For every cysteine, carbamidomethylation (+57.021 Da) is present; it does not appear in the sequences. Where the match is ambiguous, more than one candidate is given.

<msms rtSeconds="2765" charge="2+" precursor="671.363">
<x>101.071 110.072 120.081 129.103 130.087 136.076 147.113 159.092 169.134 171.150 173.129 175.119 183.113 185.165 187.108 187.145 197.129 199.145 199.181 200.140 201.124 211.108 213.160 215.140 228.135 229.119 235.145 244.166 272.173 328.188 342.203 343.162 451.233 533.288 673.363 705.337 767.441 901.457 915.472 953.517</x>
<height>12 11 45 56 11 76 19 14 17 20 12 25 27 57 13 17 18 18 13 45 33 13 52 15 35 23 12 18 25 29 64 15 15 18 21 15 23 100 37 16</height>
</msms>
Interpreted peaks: 175.12 [y1+], 185.17 [a2+], 213.16 [b2+], 328.19 [internal VEV], 342.20 [b3+], 451.23 [y9++], 533.29 [y5+], 705.34 [y7+], 901.46 [y9+]
First choice: IVEVPVGDGMIGR (99%)
Calculated monoisotopic mass: 1340.7122 Da
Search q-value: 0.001

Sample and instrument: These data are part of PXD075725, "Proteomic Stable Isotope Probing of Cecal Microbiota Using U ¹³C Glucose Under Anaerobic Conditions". Conditions of this sample: organism: mouse cecal microbiota; treatment: 100% U-13C glucose labelling; medium: deoxygenated M9 medium with 0.3 g/L sodium thioglycolate; setting: anaerobic incubation. The digestion used trypsin. Spectra were acquired by HCD fragmentation; the instrument was Orbitrap Fusion Lumos.